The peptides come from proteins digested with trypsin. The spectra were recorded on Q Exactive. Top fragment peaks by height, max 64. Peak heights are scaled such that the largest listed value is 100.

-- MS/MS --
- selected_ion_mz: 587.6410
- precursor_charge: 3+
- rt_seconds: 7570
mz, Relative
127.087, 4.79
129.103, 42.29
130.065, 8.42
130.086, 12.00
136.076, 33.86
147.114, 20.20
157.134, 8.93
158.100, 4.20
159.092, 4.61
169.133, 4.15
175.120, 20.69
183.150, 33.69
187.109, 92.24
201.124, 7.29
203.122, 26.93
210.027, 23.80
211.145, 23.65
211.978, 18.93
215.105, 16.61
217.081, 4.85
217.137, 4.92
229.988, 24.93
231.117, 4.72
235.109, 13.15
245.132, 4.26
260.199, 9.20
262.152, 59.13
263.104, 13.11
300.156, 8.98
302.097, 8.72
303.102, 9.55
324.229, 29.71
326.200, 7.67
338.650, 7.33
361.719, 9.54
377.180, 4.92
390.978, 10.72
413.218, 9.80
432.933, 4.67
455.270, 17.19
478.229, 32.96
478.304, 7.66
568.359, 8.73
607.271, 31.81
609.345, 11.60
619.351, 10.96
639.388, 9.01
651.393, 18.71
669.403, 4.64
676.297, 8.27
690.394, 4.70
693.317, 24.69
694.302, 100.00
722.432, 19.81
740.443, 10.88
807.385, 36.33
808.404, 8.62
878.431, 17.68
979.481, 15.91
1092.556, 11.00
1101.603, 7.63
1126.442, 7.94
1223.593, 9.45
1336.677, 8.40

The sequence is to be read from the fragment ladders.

The neutral mass calculated from the precursor m/z 587.6410 and charge 3+ is 1759.901 Da.

y fragments, read from the C-terminus, starting with one water and one proton (19.018):
y1 175.120: +156.102 = R
y2 262.152: +87.032 = S
y3 377.180: +115.028 = D
y4 478.229: +101.049 = T
y5 607.271: +129.042 = E
y6 694.302: +87.031 = S
y7 807.385: +113.083 = L/I
y8 878.431: +71.046 = A
y9 979.481: +101.050 = T
y10 1092.556: +113.075 = L/I
y11 1223.593: +131.037 = M
y12 1336.677: +113.084 = L/I
MH+ - last y ion: 424.23 = a gap that this step does not resolve

So far the sequence reads <424.23>LMLTALSETDSR, with masses in place of the unread parts. Mass does not tell L from I, so L stands for either.

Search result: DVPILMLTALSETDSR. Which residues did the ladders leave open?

DVPI accounts for the 424.23 gap (calc. 424.232).
The peptide's calculated mass is 1759.903 Da.

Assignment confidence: secure, 99%
Marked peaks: {"y1": 175.12, "internal-PI-CO": 183.15, "a2": 187.11, "internal-LS": 201.12, "internal-PI": 211.15, "b2": 215.11, "internal-SE": 217.08, "internal-LM-CO": 217.14, "internal-LM": 245.13, "y2": 262.15, "internal-PIL": 324.23, "y6-H2O^2+": 338.65, "y3": 377.18, "internal-PILM": 455.27, "y4": 478.23, "internal-PILML": 568.36, "y5": 607.27, "internal-PILMLT": 669.40, "y6-H2O": 676.30, "y6": 694.30, "y7": 807.39, "y8": 878.43, "y9": 979.48, "y10": 1092.56, "y11": 1223.59, "y12": 1336.68}